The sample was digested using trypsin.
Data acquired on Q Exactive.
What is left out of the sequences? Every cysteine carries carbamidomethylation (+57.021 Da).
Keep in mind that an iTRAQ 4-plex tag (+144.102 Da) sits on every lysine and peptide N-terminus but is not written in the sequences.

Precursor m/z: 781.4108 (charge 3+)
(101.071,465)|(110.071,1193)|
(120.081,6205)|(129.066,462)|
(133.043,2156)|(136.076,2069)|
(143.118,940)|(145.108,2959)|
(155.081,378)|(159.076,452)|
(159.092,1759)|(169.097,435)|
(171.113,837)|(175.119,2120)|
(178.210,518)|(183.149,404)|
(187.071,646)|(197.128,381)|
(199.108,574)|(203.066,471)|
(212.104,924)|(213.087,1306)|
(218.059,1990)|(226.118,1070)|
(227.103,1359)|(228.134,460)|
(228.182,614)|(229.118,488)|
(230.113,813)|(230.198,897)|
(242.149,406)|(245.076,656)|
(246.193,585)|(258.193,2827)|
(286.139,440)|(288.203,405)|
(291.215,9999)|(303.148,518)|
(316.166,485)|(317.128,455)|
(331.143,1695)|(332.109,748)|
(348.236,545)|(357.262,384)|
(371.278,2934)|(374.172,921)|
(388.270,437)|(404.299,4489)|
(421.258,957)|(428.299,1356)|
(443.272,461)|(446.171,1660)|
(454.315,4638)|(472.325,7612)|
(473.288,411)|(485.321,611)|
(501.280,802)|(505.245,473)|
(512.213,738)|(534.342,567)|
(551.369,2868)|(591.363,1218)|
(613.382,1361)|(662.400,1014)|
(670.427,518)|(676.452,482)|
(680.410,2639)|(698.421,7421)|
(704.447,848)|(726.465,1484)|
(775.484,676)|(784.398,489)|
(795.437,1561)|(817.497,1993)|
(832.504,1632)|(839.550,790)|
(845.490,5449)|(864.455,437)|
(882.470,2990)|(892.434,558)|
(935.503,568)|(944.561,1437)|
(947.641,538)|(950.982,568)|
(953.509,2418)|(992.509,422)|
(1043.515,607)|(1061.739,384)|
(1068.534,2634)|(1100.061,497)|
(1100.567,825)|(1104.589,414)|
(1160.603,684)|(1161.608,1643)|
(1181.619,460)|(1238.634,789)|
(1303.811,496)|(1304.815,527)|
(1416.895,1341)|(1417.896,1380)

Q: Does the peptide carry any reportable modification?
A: No, nothing to report.

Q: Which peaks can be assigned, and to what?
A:
| m/z | ion |
|---|---|
| 120.081 | Imm-F |
| 133.043 | Imm-C(cam) |
| 143.118 | GL-CO internal |
| 145.108 | tag ion |
| 159.076 | AS internal |
| 171.113 | GL internal |
| 187.071 | DA internal |
| 199.108 | TP internal |
| 203.066 | SD internal |
| 218.059 | CG internal |
| 227.103 | PE internal |
| 229.118 | LD internal |
| 230.198 | a1 |
| 245.076 | DE internal |
| 258.193 | b1 |
| 286.139 | GLD internal |
| 291.215 | y1 |
| 317.128 | VCG internal |
| 331.143 | CGL internal |
| 332.109 | SDE internal |
| 371.278 | b2 |
| 374.172 | PEF internal |
| 404.299 | y2 |
| 446.171 | CGLD internal |
| 454.315 | b3-H2O |
| 472.325 | b3 |
| 534.342 | y3-NH3 |
| 551.369 | y3 |
| 662.400 | y4-H2O |
| 670.427 | a5 |
| 680.410 | y4 |
| 698.421 | b5 |
| 795.437 | y5 |
| 817.497 | a6 |
| 845.490 | b6 |
| 864.455 | y6-H2O |
| 882.470 | y6 |
| 935.503 | y7-H2O |
| 944.561 | b7 |
| 953.509 | y7 |
| 1068.534 | y8 |
| 1104.589 | b8 |
| 1161.608 | b9 |
| 1181.619 | y9 |
| 1238.634 | y10 |

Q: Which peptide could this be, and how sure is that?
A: LITPEFVCGLDASDEFLK - 99%

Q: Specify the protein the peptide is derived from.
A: Adenylate kinase 7 (Ak7, Q9D2H2), residues 406 to 423.

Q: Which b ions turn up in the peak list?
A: b1, b2, b3, b5, b6, b7, b8 and b9.